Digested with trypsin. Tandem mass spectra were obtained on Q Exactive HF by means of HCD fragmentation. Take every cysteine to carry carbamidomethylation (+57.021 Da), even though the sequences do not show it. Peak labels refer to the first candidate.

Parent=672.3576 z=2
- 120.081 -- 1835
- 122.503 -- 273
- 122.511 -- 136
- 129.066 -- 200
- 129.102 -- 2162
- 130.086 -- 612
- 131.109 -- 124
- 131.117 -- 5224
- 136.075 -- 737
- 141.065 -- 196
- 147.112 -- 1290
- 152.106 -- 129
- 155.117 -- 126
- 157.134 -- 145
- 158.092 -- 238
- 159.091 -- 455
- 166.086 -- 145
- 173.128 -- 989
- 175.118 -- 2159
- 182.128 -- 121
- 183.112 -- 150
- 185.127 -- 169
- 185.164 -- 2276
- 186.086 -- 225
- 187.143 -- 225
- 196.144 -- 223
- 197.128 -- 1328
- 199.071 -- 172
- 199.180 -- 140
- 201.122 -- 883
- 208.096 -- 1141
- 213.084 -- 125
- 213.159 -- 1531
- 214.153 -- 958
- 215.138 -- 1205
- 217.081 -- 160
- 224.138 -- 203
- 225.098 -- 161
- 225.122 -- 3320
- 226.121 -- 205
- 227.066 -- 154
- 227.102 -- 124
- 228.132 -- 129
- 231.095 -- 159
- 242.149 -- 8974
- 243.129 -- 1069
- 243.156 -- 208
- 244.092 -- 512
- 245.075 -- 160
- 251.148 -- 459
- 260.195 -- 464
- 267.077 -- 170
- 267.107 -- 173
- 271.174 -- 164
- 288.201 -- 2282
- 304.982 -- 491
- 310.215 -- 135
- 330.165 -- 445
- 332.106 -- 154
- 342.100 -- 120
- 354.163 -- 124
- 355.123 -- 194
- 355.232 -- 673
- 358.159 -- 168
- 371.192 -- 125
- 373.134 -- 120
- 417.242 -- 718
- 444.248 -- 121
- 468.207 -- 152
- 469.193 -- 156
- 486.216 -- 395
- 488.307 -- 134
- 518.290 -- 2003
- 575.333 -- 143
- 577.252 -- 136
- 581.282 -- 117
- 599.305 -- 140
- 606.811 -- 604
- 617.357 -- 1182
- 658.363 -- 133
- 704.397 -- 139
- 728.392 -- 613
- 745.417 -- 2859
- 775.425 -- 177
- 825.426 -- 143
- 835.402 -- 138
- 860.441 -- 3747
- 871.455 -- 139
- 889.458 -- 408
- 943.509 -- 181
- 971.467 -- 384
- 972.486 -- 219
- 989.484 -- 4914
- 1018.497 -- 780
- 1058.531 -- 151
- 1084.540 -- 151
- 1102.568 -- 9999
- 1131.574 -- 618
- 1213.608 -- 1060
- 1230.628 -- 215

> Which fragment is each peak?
{"175.118": "y1", "288.201": "y2", "417.242": "y3", "518.290": "y4", "617.357": "y5", "745.417": "y6", "860.441": "y7", "989.484": "y8", "1102.568": "y9", "1230.628": "y10", "242.149": "b2", "355.232": "b3", "599.305": "b5", "158.092": "y1-NH3", "271.174": "y2-NH3", "728.392": "y6-NH3", "971.467": "y8-H2O", "1213.608": "y10-NH3", "606.811": "y10-H2O^2", "224.138": "b2-H2O", "225.122": "b2-NH3", "214.153": "a2", "173.128": "int. VT-CO", "183.112": "int. VT-H2O", "201.122": "int. VT", "213.084": "int. TE-H2O", "217.081": "int. ED-CO", "227.066": "int. ED-H2O", "228.132": "int. QV", "231.095": "int. TE", "244.092": "int. DQ", "245.075": "int. ED", "330.165": "int. VTE", "355.123": "int. EDQ-H2O", "358.159": "int. LED", "371.192": "int. QLE", "373.134": "int. EDQ", "486.216": "int. QLED"}

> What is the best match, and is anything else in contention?
LQLEDQVTELR (prob. 0.99)